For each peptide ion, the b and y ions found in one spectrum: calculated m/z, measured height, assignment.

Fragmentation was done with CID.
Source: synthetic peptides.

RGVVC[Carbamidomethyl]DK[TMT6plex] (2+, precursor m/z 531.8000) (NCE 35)
906.492, 0.47 [y6]; 849.470, 0.05 [y5]; 750.402, 0.09 [y4]; 687.324, 0.90 [b6]; 651.333, 0.12 [y3]; 572.297, 0.06 [b5]; 491.303, 0.15 [y2]; 453.749, 0.10 [y6++]; 425.239, 0.02 [y5++]; 412.267, 0.04 [b4];
376.276, 1.00 [y1]; 375.704, 0.06 [y4++]; 313.198, 0.04 [b3]; 214.130, 0.01 [b2]; 206.637, 0.01 [b4++]

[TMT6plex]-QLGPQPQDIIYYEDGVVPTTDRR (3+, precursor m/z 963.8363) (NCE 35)
1889.948, 0.22 [b14]; 1774.921, 0.03 [b13]; 1645.879, 0.02 [b12]; 1482.815, 0.10 [b11]; 1358.195, 0.10 [b22++]; 1319.752, 0.15 [b10]; 1266.640, 0.27 [y22++]; 1210.098, 0.26 [y21++]; 1206.668, 0.11 [b9]; 1181.587, 0.18 [y20++];
1115.580, 0.01 [y10]; 1093.584, 0.20 [b8]; 1069.032, 0.11 [y18++]; 1000.553, 0.09 [y9]; 978.557, 0.04 [b7]; 956.476, 0.01 [y16++]; 943.532, 0.08 [y8]; 898.963, 0.36 [y15++]; 844.464, 0.04 [y7]; 842.420, 0.02 [y14++];
785.878, 0.03 [y13++]; 753.446, 0.33 [b5]; 745.395, 0.06 [y6]; 704.347, 0.03 [y12++]; 648.342, 0.01 [y5]; 625.387, 0.01 [b4]; 622.815, 0.03 [y11++]; 558.294, 0.03 [y10++]; 547.295, 0.06 [y4]; 528.334, 0.10 [b3];
500.780, 1.00 [y9++]; 472.270, 0.03 [y8++]; 471.313, 0.12 [b2]; 422.735, 0.05 [y7++]; 373.201, 0.10 [y6++]; 358.229, 0.12 [b1]; 331.220, 0.20 [y2]

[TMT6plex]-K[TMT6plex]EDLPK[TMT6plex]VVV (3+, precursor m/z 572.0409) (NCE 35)
998.645, 0.02 [y7]; 944.582, 0.02 [b4]; 883.618, 0.21 [y6]; 831.498, 0.04 [b3]; 770.534, 0.15 [y5]; 749.484, 0.01 [b7++]; 699.950, 0.02 [b6++]; 673.481, 0.02 [y4]; 521.321, 0.01 [b5++]; 499.826, 0.45 [y7++];
472.794, 0.10 [b4++]; 416.252, 1.00 [b3++]; 358.739, 0.06 [b2++]; 294.218, 0.01 [b1++]

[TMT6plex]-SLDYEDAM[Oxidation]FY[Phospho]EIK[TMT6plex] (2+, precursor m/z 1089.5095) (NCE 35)
1861.817, 0.02 [y12]; 1802.743, 0.10 [b12]; 1748.733, 0.03 [y11]; 1689.659, 0.07 [b11]; 1633.706, 0.27 [y10]; 1560.617, 0.04 [b10]; 1470.642, 0.02 [y9]; 1341.600, 0.14 [y8]; 1317.587, 0.04 [b9]; 1226.573, 0.51 [y7];
1170.519, 0.07 [b8]; 1155.536, 0.08 [y6]; 1023.483, 0.33 [b7]; 1008.500, 0.90 [y5]; 952.446, 1.00 [b6]; 931.412, 0.01 [y12++]; 874.870, 0.01 [y11++]; 861.432, 0.09 [y4]; 837.419, 0.24 [b5]; 817.357, 0.02 [y10++];
708.377, 0.11 [b4]; 618.402, 0.06 [y3]; 545.313, 0.63 [b3]; 489.360, 0.12 [y2]; 430.286, 0.06 [b2]; 376.276, 0.20 [y1]; 317.202, 0.02 [b1]

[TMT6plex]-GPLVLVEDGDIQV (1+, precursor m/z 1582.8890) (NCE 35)
1465.810, 0.46 [b12]; 1337.751, 0.46 [b11]; 1224.667, 1.00 [b10]; 1109.640, 0.06 [b9]; 1052.619, 0.70 [b8]; 937.592, 0.21 [b7]; 808.549, 0.28 [b6]; 709.481, 0.29 [b5]; 596.397, 0.24 [b4]; 497.328, 0.07 [b3]